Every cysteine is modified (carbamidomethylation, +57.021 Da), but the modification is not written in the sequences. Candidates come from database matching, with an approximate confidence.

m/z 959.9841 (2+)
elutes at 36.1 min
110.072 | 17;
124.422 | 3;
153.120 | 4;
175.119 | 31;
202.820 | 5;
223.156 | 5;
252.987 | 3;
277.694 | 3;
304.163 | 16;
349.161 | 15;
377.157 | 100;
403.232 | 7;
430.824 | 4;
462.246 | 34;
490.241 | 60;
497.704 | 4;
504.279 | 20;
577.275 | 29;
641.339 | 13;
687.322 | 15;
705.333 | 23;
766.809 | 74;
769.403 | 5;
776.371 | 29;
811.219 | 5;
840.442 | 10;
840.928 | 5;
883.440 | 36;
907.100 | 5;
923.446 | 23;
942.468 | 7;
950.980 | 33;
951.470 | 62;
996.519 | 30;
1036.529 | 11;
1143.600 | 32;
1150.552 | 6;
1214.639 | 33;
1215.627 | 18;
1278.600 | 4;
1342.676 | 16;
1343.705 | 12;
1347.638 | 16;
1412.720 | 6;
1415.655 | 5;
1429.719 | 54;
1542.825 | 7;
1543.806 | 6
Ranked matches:
- [Gln->pyro-Glu]-QQHLSQAFINQHTVER (prob. 0.99)
Modified residues: cyclisation to pyroglutamate on the N-terminus
Theoretical neutral mass: 1917.9446 Da
Precursor mass error: +4.7 ppm
Bonds covered: 14 of 15
Protein: Zinc finger CCCH domain-containing protein 8 (ZC3H8, Q8N5P1)
Protein positions: 176-191
Neutral mass: 1917.954 Da
Residues whose order the peaks leave open: Q1-Q2
Peak assignments: 175.119 -> y_1 | 304.163 -> y_2 | 403.232 -> y_3 | 504.279 -> y_4 | 641.339 -> y_5 | 769.403 -> y_6 | 883.440 -> y_7 | 996.519 -> y_8 | 1143.600 -> y_9 | 1214.639 -> y_10 | 1342.676 -> y_11 | 1429.719 -> y_12 | 1542.825 -> y_13 | 840.442 -> y_14++ | 377.157 -> b_3 | 490.241 -> b_4 | 577.275 -> b_5 | 705.333 -> b_6 | 776.371 -> b_7 | 923.446 -> b_8 | 1036.529 -> b_9 | 1150.552 -> b_10 | 1278.600 -> b_11 | 1415.655 -> b_12 | 1412.720 -> y_12-NH3 | 687.322 -> b_6-H2O | 349.161 -> a_3 | 462.246 -> a_4 | 950.980 -> prec-H2O++ | 951.470 -> prec-NH3++ | 110.072 -> H immonium

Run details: Origin (species): Homo sapiens. The sample: strain: HEK293T; medium: DMEM with 10% fetal calf serum and 2 mM glutamine; method: Q Exactive, HCD, label-free. Enzyme: trypsin. Fragmentation mode: HCD.